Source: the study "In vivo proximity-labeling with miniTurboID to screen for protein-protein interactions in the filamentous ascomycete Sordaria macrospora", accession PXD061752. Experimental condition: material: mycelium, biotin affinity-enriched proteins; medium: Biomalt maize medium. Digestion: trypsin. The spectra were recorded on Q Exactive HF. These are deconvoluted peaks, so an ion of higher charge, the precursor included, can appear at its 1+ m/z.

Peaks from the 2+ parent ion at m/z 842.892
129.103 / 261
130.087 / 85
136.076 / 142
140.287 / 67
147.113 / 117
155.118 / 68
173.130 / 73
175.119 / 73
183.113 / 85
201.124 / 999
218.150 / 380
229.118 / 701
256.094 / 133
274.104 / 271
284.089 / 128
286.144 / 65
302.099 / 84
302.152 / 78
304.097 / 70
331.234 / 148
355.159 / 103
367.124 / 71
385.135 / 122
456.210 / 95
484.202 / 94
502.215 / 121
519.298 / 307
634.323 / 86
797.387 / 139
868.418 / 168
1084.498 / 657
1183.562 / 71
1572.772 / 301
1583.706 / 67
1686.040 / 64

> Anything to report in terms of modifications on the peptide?
No, none to report.

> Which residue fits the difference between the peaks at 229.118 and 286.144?
The distance between the peaks is 57.026, which fits the residue mass of glycine (G), 57.021.

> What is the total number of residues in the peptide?
Length: 16 residues.

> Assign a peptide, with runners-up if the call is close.
VEGDTVSEAYDGMIAK - 99%

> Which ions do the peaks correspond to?
129.103 = y1-H2O, 130.087 = y1-NH3, 136.076 = imm Y, 147.113 = y1, 201.124 = a2, 218.150 = y2, 229.118 = b2, 256.094 = int. GDT-H2O, 274.104 = int. GDT, 284.089 = int. EGD-H2O, 286.144 = b3, 302.099 = int. EGD, 302.152 = int. GMI, 304.097 = int. DGM, 331.234 = y3, 484.202 = b5-H2O, 502.215 = b5, 519.298 = y5, 634.323 = y6, 797.387 = y7, 868.418 = y8, 1084.498 = y10, 1183.562 = y11

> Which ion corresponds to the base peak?
The signal at m/z 201.124 corresponds to a2, namely the first 2 residues (VE), charge 1+, minus CO.

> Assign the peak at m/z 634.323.
At m/z 634.323 the ion is y6, which denotes the last 6 residues (DGMIAK), charge 1+.